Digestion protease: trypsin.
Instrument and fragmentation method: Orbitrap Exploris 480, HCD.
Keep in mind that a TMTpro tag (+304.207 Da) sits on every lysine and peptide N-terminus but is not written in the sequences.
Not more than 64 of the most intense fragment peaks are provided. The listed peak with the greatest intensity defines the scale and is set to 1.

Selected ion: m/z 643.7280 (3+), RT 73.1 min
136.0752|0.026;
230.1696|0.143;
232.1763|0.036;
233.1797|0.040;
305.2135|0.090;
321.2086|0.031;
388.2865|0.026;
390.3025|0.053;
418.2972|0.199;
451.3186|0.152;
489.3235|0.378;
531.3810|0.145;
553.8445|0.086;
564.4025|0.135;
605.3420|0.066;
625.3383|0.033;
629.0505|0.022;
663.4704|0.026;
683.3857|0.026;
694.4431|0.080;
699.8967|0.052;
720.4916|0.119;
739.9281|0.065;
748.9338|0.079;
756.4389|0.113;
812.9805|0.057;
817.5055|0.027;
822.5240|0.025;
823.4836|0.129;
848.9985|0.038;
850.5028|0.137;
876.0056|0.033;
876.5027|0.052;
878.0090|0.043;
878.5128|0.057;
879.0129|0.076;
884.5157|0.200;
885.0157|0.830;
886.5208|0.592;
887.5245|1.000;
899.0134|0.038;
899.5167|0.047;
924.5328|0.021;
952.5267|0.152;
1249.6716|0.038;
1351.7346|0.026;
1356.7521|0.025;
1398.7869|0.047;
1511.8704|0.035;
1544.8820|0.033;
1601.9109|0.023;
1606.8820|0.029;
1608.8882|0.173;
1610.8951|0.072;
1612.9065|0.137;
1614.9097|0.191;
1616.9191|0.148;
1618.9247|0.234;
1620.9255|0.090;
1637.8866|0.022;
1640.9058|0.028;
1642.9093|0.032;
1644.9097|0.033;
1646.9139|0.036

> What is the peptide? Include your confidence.
LIYEETRGVLK
P(correct): 0.99

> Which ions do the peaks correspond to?
imm Y	136.0752
tag ion	305.2135
a1	390.3025
b1	418.2972
y1	451.3186
y6²⁺	489.3235
b2	531.3810
y7²⁺	553.8445
y2	564.4025
b7²⁺	605.3420
b8-NH3²⁺	625.3383
y3	663.4704
b9²⁺	683.3857
b3	694.4431
y9²⁺	699.8967
y4	720.4916
b10²⁺	739.9281
y10²⁺	756.4389
b4	823.4836
a5	924.5328
b5	952.5267
b8-NH3	1249.6716
y9	1398.7869
y10	1511.8704

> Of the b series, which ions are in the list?
b1, b2, b3, b4, b5, b7, b9 and b10.

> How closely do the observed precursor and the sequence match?
theoretical_mz=643.7270; error=+1.5 ppm.

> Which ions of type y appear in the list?
y1, y2, y3, y4, y6, y7, y9 and y10.